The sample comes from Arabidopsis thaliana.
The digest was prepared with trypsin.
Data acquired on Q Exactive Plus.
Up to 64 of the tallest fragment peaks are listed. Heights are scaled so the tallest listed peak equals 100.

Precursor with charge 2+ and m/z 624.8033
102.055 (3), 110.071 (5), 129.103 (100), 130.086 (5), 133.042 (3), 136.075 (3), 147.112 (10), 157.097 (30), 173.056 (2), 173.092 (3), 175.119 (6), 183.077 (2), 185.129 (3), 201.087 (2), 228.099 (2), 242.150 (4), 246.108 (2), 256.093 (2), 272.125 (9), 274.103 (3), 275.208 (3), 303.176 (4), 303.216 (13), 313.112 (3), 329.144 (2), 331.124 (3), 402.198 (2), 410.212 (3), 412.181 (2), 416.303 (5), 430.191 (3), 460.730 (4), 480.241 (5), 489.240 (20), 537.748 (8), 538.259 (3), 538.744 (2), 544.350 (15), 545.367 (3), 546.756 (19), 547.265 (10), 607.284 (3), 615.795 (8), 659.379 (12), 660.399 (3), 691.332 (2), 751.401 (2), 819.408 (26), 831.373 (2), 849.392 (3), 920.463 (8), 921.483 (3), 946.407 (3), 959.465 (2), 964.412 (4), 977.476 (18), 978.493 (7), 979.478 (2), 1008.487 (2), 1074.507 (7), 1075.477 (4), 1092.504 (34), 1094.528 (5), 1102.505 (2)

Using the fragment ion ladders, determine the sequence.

The precursor, m/z 624.8033 with charge state 2+, has neutral mass 1247.592 Da.

y-ion ladder, read starting at the C-terminus, from H2O plus a proton (19.018):
y1 147.112: +128.094 = K
y2 303.216: +156.104 = R
y3 416.303: +113.087 = L/I
y4 544.350: +128.047 = Q
y5 659.379: +115.029 = D
y6 819.408: +160.029 = C(+57.02)
y7 920.463: +101.055 = T
y8 977.476: +57.013 = G
y9 1092.504: +115.028 = D
Subtracting the last y ion from MH+: 156.10 = perhaps R, or G + V (order unknown)

b series read N-terminus first; origin at a proton (1.007):
b? 157.097: +156.090 = perhaps R, or G + V (order unknown)
b? 272.125: +115.028 = D
b? 329.144: +57.019 = G
b? 430.191: +101.047 = T
b? 946.407: +516.216 = unidentified residues
b? 1102.505: +156.098 = R
From the last b ion up to MH+ less water: 128.08 = K

Combined: [156.090 Da]DGTC[Carbamidomethyl]DQLRK. These steps give only the mass of each gap. I and L are not distinguished.

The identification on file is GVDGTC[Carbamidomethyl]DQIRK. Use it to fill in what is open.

The gap of 156.090 is GV, calculated 156.090.
The whole peptide comes to 1247.593 Da, against 1247.592 measured.

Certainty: confident
Fragment matches: 129.103 a2, 130.086 y1-17, 133.042 immonium C(cam), 147.112 y1, 157.097 b2, 173.056 int DG, 242.150 int QI, 256.093 int DGT-18, 272.125 b3, 274.103 int DGT, 303.216 y2, 329.144 b4, 402.198 a5, 410.212 y6(2+), 412.181 b5-18, 416.303 y3, 430.191 b5, 460.730 y7(2+), 480.241 y8-18(2+), 489.240 y8(2+), 537.748 y9-18(2+), 544.350 y4, 546.756 y9(2+), 615.795 precursor-18(2+), 659.379 y5, 819.408 y6, 920.463 y7, 946.407 b9, 959.465 y8-18, 977.476 y8, 1074.507 y9-18, 1075.477 y9-17, 1092.504 y9, 1102.505 b10